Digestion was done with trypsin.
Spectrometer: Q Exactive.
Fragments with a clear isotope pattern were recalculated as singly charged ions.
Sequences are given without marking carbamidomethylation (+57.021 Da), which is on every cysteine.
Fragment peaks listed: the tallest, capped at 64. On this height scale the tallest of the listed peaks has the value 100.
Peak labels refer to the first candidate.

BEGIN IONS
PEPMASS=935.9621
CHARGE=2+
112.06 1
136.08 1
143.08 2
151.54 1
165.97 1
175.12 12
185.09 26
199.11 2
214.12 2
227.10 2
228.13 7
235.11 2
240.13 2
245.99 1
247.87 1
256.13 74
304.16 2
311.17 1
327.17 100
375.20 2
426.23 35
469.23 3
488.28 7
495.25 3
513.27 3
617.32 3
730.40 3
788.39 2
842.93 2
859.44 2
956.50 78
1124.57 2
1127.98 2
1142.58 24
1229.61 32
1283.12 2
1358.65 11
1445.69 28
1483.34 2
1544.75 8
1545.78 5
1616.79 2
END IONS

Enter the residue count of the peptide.
Residues: 17.

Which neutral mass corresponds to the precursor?
1869.910 Da, from (m/z − 1.00728) × 2.

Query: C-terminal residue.
Residue: arginine (R).

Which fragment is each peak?
internal AA 143.08; y1 175.12; b2 185.09; internal PE-CO 199.11; internal AAA 214.12; internal PE 227.10; a3 228.13; b3 256.13; y2 304.16; b4 327.17; y3 375.20; b5 426.23; internal PELE 469.23; y4 488.28; b6-H2O 495.25; b6 513.27; y5 617.32; y6 730.40; y7 859.44; y8 956.50; y9-H2O 1124.57; y9 1142.58; y10 1229.61; y11 1358.65; y12 1445.69; y13 1544.75

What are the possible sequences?
[Acetyl]-AAAAVSESWPELELAER
Chance of being right: 99%

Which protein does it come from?
Leucine-rich repeat-containing protein 47 (LRRC47, Q8N1G4), residues 2 to 18.

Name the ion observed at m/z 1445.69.
The ion y12 accounts for m/z 1445.69: the last 12 residues (SESWPELELAER), charge 1+.